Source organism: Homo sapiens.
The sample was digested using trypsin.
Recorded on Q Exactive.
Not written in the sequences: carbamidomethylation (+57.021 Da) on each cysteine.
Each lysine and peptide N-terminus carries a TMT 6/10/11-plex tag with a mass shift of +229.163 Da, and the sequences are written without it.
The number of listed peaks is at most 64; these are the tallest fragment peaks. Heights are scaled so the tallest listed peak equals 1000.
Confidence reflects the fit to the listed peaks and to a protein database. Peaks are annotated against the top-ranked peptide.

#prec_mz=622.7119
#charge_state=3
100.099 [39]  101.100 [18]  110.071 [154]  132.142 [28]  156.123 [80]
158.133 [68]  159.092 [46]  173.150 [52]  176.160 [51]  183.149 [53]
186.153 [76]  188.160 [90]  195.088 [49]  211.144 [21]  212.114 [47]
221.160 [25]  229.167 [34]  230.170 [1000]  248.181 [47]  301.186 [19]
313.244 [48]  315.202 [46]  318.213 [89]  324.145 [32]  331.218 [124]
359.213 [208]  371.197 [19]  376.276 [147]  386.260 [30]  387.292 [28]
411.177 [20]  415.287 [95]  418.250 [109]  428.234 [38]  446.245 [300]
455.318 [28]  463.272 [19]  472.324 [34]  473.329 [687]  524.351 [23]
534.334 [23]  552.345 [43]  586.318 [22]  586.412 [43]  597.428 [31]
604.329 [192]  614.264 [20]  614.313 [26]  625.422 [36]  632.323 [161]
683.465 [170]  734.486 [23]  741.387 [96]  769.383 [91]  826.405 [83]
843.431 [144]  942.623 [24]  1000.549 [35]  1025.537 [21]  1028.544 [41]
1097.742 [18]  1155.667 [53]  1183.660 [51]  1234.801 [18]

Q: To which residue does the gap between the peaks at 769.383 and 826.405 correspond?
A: Subtraction gives 57.022, which matches the residue mass of glycine (G) (57.021).

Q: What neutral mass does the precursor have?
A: Neutral mass: 1865.114 Da; formula: (m/z − 1.00728) × 3.

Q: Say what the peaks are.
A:
- y_1+ +K, 376.28
- y_2+ +P, 473.33
- y_3+ +L, 586.41
- y_4+ +P, 683.47
- y_6+ +GK, 1097.74
- y_7+ +H, 1234.80
- b_1+ +E, 359.21
- b_2+ +S, 446.25
- b_3+ +W, 632.32
- b_4+ +H, 769.38
- b_5+ +G, 826.41
- b_6+ +K, 1183.66
- y_2-H2O+, 455.32
- b_2-H2O+, 428.23
- b_3-H2O+, 614.31
- a_1+, 331.22
- a_2+, 418.25
- a_3+, 604.33
- a_4+, 741.39
- a_6+, 1155.67
- int PL-CO, 183.15
- int HG, 195.09
- int PL, 211.14
- int WH, 324.15
- int GK-CO, 387.29
- int SWH, 411.18
- int GK, 415.29
- int HGK, 552.35
- int GKPL, 625.42
- immonium H, 110.07
- immonium W, 159.09
- whole tag, 230.17

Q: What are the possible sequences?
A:
- ESWHGKPLPK (very high)

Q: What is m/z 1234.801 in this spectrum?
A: It is y_7+ at m/z 1234.801: the last 7 residues (HGKPLPK), charge 1+.

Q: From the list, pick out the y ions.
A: y1, y2, y3, y4, y6 and y7.

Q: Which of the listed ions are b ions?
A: b1, b2, b3, b4, b5 and b6.